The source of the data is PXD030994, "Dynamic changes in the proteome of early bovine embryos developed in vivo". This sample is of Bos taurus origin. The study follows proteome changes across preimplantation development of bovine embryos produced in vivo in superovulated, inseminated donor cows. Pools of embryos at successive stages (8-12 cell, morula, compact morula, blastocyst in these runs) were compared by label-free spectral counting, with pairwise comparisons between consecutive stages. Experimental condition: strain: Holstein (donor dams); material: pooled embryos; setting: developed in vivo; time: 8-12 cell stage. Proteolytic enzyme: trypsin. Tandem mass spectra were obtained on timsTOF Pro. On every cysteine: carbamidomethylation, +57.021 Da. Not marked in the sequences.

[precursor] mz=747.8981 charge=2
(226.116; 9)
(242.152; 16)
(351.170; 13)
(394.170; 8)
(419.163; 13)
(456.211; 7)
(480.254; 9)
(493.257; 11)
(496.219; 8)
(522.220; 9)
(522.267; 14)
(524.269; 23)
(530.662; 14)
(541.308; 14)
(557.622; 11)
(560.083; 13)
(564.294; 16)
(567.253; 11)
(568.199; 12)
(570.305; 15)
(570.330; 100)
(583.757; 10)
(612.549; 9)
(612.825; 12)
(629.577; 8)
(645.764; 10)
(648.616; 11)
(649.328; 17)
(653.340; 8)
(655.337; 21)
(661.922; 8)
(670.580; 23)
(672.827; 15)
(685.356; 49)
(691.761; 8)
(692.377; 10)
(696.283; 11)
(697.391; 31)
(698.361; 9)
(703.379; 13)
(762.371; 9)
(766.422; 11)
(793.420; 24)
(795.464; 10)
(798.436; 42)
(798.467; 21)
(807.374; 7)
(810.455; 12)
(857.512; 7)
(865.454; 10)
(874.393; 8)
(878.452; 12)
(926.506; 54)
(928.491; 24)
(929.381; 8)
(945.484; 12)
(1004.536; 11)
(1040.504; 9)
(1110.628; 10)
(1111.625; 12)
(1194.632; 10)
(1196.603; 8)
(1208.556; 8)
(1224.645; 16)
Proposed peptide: NGVNALQLDPALNR (90%)
Mods: none | Calculated mass: 1493.7950 Da | Error: -9.0 ppm | Bond coverage: 7 of 13 | Organism: Bos taurus | Measured neutral mass: 1493.782 Da | Order taken from the database: N1-V3, P10-R14
Fragment matches: 456.21 -> b5, 570.33 -> y5, 612.83 -> y11^2+, 685.36 -> y6, 793.42 -> b8-NH3, 798.44 -> y7, 810.46 -> b8, 926.51 -> y8, 1004.54 -> b10-H2O, 1110.63 -> y10, 1111.63 -> y10 isotope, 1224.65 -> y11